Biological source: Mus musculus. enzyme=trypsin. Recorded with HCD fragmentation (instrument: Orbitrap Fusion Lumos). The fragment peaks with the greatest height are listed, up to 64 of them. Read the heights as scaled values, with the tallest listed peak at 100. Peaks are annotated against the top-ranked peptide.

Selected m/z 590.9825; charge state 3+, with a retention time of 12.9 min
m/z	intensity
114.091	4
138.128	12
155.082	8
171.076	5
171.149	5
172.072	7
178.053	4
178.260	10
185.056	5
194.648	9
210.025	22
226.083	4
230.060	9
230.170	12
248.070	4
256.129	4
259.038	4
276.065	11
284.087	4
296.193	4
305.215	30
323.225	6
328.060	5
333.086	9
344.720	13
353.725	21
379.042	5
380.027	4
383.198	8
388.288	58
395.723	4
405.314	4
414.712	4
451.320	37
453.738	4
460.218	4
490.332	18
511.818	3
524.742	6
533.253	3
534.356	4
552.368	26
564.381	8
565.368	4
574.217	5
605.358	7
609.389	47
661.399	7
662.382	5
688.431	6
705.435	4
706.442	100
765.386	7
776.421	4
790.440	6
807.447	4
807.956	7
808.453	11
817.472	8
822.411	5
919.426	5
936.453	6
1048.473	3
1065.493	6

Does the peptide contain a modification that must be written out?
Yes. Modification entry: carbamidomethylation on C1, a TMTpro tag on K4 and a TMTpro tag on K11.

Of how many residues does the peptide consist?
11 residues.

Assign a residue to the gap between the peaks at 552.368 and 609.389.
A residue mass of 57.021, that of glycine (G), matches the observed gap of 57.021.

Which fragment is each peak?
155.082 (int PG) | 172.072 (int GN) | 248.070 (a2) | 256.129 (int PGT) | 276.065 (b2) | 296.193 (y3-H2O^2+) | 305.215 (cleaved tag) | 333.086 (b3) | 344.720 (y4-H2O^2+) | 353.725 (y4^2+) | 383.198 (b4^2+) | 451.320 (y1) | 460.218 (b6-NH3^2+) | 490.332 (int GK(tmtpro)) | 524.742 (b7-NH3^2+) | 533.253 (b7^2+) | 534.356 (y2-H2O) | 552.368 (y2) | 605.358 (int DGK(tmtpro)) | 609.389 (y3) | 661.399 (int GK(tmtpro)GN) | 662.382 (int DGK(tmtpro)G) | 688.431 (y4-H2O) | 706.442 (y4) | 765.386 (b4) | 817.472 (y5-H2O) | 822.411 (b5) | 919.426 (b6-NH3) | 936.453 (b6) | 1048.473 (b7-NH3) | 1065.493 (b7)

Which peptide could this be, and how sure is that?
C(cam)DGK(tmtpro)GNEPGTK(tmtpro) - confident